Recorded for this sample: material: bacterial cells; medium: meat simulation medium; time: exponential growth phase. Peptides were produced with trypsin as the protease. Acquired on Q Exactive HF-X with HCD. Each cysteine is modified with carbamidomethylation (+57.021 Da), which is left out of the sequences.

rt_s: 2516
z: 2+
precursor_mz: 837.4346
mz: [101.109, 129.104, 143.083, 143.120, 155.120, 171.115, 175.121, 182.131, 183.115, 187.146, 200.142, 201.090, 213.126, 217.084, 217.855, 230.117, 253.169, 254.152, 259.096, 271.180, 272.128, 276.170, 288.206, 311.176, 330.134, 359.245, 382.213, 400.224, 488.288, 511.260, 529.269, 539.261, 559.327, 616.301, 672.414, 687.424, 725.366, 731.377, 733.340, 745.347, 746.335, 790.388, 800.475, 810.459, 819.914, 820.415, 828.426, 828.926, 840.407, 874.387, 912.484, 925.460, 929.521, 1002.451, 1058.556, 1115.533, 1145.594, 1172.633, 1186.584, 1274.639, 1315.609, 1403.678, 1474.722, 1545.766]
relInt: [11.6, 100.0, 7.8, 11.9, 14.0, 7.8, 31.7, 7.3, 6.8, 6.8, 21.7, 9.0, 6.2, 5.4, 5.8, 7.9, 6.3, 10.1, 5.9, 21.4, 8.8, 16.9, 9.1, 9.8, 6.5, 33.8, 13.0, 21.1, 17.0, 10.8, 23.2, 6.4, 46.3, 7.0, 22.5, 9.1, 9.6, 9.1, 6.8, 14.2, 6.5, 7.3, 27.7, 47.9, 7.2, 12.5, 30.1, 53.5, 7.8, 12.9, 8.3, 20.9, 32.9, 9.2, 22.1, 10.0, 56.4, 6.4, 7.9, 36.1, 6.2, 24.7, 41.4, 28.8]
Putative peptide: KAAEESEEQIAEALR
Confidence: 99%
Chemical formula: C69H116N20O28
Matched intensity: 70%
Protein match: Cell division protein FtsZ (ftsZ, A0AAW9K2R4)
Protein positions: 80-94
Measured neutral mass: 1672.855 Da
Ions assigned: 101.109 a1 | 143.083 internal-AA | 175.121 y1 | 182.131 b2-H2O | 183.115 b2-NH3 | 200.142 b2 | 201.090 internal-AE | 217.084 internal-ES | 253.169 b3-H2O | 254.152 b3-NH3 | 259.096 internal-EE | 271.180 b3 | 272.128 internal-AAE | 288.206 y2 | 330.134 internal-AEE | 359.245 y3 | 382.213 b4-H2O | 400.224 b4 | 488.288 y4 | 511.260 b5-H2O | 529.269 b5 | 559.327 y5 | 616.301 b6 | 672.414 y6 | 745.347 b7 | 800.475 y7 | 828.426 prec-H2O++ | 828.926 prec-NH3++ | 874.387 b8 | 912.484 y8-NH3 | 929.521 y8 | 1002.451 b9 | 1058.556 y9 | 1115.533 b10 | 1145.594 y10 | 1186.584 b11 | 1274.639 y11 | 1315.609 b12 | 1403.678 y12 | 1474.722 y13 | 1545.766 y14